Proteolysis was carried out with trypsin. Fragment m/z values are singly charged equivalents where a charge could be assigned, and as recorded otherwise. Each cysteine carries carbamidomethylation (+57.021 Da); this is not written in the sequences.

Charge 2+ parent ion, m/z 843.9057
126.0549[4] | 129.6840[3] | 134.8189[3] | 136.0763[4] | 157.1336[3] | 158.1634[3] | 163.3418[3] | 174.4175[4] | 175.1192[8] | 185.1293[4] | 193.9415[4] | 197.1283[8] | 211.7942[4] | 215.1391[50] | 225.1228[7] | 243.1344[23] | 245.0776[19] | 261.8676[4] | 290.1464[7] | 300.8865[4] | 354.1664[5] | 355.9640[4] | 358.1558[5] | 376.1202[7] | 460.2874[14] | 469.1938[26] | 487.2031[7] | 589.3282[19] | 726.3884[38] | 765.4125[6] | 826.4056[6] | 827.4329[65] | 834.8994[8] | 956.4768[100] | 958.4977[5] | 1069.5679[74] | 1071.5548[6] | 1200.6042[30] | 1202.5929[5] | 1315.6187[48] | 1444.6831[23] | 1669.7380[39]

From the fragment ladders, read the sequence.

The precursor, m/z 843.9057 with charge state 2+, has neutral mass 1685.797 Da.

Start at 19.018 (water plus a proton) and follow the y series from the C-terminus:
y1 175.1192: +156.1014 = R
y(n) 460.2874: +285.1682 = an open gap
y(n) 589.3282: +129.0408 = E
y(n) 726.3884: +137.0602 = H
y(n) 827.4329: +101.0445 = T
y(n) 956.4768: +129.0439 = E
y(n) 1069.5679: +113.0911 = L/I
y(n) 1200.6042: +131.0363 = M
y(n) 1315.6187: +115.0145 = D
Going from the last y ion to the whole peptide (MH+): 371.19 = an open gap

From a start of one proton (1.007), the b ions read from the N-terminal end:
b2 243.1344: +242.1271 = maybe E + L/I, or K + N; order not shown
b4 487.2031: +244.0687 = maybe D + E, or M(+15.99) + P; order not shown

Across the two ladders, b 243.1344 to the complement of y 1315.6187: 129.06 = E

So far the sequence reads (242.1271 Da)EDMLETHE(285.1682 Da)R, with masses in place of the unread parts. Read L as L or I.

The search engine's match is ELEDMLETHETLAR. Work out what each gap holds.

The gap of 242.1271 is EL, calculated 242.127.
The gap of 285.1682 is TLA, calculated 285.169.
Its calculated mass is 1685.793 Da, and the precursor gives 1685.797.

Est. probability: 0.99
Peak identities: 157.1336 internal LA-CO | 175.1192 y1 | 185.1293 internal LA | 215.1391 a2 | 225.1228 b2-H2O | 243.1344 b2 | 245.0776 internal ED | 354.1664 b3-H2O | 376.1202 internal EDM | 460.2874 y4 | 469.1938 b4-H2O | 487.2031 b4 | 589.3282 y5 | 726.3884 y6 | 827.4329 y7 | 834.8994 parent-H2O++ | 956.4768 y8 | 1069.5679 y9 | 1200.6042 y10 | 1315.6187 y11 | 1444.6831 y12